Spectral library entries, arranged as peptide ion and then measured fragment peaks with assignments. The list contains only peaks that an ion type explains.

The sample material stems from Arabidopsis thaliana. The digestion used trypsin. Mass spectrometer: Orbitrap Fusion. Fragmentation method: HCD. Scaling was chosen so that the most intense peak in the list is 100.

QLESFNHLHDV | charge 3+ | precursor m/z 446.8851
[102.055,32] [Imm-E]  [110.071,100] [Imm-H]  [118.086,13] [y1]
[120.081,62] [Imm-F]  [214.155,20] [a2]  [224.140,23] [b2-H2O]
[225.124,17] [b2-NH3]  [233.113,32] [y2]  [353.182,12] [b3-H2O]
[365.193,13] [NHL internal]  [366.178,12] [LHD internal]  [367.684,12] [y6++]
[370.174,48] [y3]  [419.697,17] [b7-H2O++]  [440.213,16] [b4-H2O]
[441.215,22] [y7++]  [483.257,17] [y4]  [484.733,25] [y8++]
[540.249,20] [y9-H2O++]  [620.314,21] [y5]  [701.325,27] [b6-H2O]
[734.355,19] [y6]  [838.382,16] [b7-H2O]  [951.464,12] [b8-H2O]
ID confidence: near certain

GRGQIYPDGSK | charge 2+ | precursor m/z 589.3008
[84.080,14] [Imm-K-NH3]  [101.107,3] [Imm-K]  [129.102,27] [y1-H2O]
[130.086,17] [y1-NH3]  [136.075,17] [Imm-Y]  [147.112,37] [y1]
[197.103,12] [b2-NH3]  [213.086,7] [PD internal]  [214.130,7] [b2]
[216.133,8] [y2-H2O]  [234.144,24] [y2]  [270.108,12] [PDG internal]
[273.155,8] [y3-H2O]  [291.166,92] [y3]  [357.139,9] [PDGS internal]
[382.181,3] [b4-NH3]  [386.707,4] [b7++]  [399.210,7] [b4]
[406.193,7] [y4]  [484.298,23] [a5]  [485.234,13] [y5-H2O]
[503.245,68] [y5]  [512.292,43] [b5]  [552.279,5] [y10-NH3++]
[580.295,37] [prec-H2O++]  [647.360,41] [a6]  [648.293,7] [y6-H2O]
[658.327,5] [b6-NH3]  [666.308,24] [y6]  [675.356,100] [b6]
[779.394,7] [y7]  [887.434,98] [b8]  [944.455,28] [b9]
[964.470,11] [y9]  [1003.495,16] [a10]  [1013.474,5] [b10-H2O]
[1031.484,27] [b10]
ID confidence: near certain

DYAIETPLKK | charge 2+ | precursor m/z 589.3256
[84.080,2] [Imm-K-NH3]  [86.096,4] [Imm-L/I]  [129.102,10] [y1-H2O]
[130.086,2] [y1-NH3]  [136.075,8] [Imm-Y]  [147.112,4] [y1]
[157.133,10] [AI-CO internal]  [183.149,2] [PL-CO internal]  [185.128,4] [AI internal]
[211.144,3] [PL internal]  [215.138,2] [IE-CO internal]  [231.097,1] [ET internal]
[235.108,2] [YA internal]  [242.186,2] [LK internal]  [243.133,2] [IE internal]
[251.102,100] [a2]  [257.197,2] [y2-H2O]  [275.207,9] [y2]
[279.097,60] [b2]  [312.190,1] [TPL internal]  [314.171,1] [AIE internal]
[332.122,1] [b3-H2O]  [339.238,16] [PLK internal]  [344.181,1] [IET internal]
[349.218,1] [y6-H2O++]  [350.134,41] [b3]  [388.291,1] [y3]
[414.763,4] [y7++]  [435.222,1] [a4]  [440.285,3] [TPLK internal]
[441.231,1] [IETP internal]  [450.281,10] [y8++]  [463.217,2] [b4]
[467.332,1] [y4-H2O]  [485.343,29] [y4]  [531.815,2] [y9++]
[568.380,2] [y5-H2O]  [586.391,21] [y5]  [697.423,12] [y6-H2O]
[715.433,45] [y6]  [810.506,2] [y7-H2O]  [828.515,40] [y7]
[881.541,3] [y8-H2O]  [899.553,48] [y8]
ID confidence: near certain